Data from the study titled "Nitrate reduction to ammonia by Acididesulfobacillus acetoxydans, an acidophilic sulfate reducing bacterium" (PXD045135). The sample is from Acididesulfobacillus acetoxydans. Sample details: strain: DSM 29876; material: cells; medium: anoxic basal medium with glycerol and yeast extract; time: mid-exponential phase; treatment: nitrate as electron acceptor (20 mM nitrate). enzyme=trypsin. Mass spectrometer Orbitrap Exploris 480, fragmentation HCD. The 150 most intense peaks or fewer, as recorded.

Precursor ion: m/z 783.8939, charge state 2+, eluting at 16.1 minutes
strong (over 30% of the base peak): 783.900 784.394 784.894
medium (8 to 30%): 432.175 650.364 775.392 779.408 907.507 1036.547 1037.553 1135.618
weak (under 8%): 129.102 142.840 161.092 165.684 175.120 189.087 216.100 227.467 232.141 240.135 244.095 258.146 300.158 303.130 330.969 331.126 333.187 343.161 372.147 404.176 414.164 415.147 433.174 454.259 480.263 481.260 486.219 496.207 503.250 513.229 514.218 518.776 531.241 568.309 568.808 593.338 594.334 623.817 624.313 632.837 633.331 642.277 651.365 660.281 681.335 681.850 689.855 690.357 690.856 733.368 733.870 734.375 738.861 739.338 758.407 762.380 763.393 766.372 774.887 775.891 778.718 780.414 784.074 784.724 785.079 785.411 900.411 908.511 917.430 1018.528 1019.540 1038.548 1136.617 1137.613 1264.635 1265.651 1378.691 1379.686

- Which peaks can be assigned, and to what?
  175.12: y1, 232.14: y2, 333.19: y3, 480.26: y4, 593.34: y5, 650.36: y6, 779.41: y7, 907.51: y8, 454.26: y8++, 1036.55: y9, 518.78: y9++, 1135.62: y10, 568.31: y10++, 1264.64: y11, 632.84: y11++, 1378.69: y12, 689.86: y12++, 733.37: y13++, 189.09: b2, 303.13: b3, 432.18: b4, 531.24: b5, 660.28: b6, 917.43: b8, 633.33: y6-NH3, 762.38: y7-NH3, 1018.53: y9-H2O, 623.82: y11-H2O++, 681.34: y12-NH3++, 414.16: b4-H2O, 415.15: b4-NH3, 513.23: b5-H2O, 514.22: b5-NH3, 642.28: b6-H2O, 900.41: b8-NH3, 161.09: a2, 404.18: a4, 503.25: a5, 774.89: p-H2O++, 775.39: p-NH3++, 216.10: internal-NE-CO, 240.14: internal-EK-H2O, 244.10: internal-NE, 258.15: internal-EK, 300.16: internal-EGL, 331.13: internal-SNE, 343.16: internal-NEV, 568.81: y10++ isotope, 651.37: y6 isotope, 690.36: y12++ isotope, 690.86: y12++ 2nd isotope, 733.87: y13++ isotope, 734.38: y13++ 2nd isotope, 775.89: p-NH3++ isotope, 780.41: y7 isotope, 908.51: y8 isotope, 1019.54: y9-H2O isotope, 1037.55: y9 isotope, 1038.55: y9 2nd isotope, 1136.62: y10 isotope, 1137.61: y10 2nd isotope, 1379.69: y12 isotope

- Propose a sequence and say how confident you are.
  TSNEVEKEGLFTGR (high, 99%)

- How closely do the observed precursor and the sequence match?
  A theoretical m/z of 783.8916 puts the error at +3.0 ppm.

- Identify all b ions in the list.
  b2, b3, b4, b5, b6 and b8.

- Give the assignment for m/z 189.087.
  Assignment for m/z 189.087: b2, i.e. the first 2 residues (TS), charge 1+.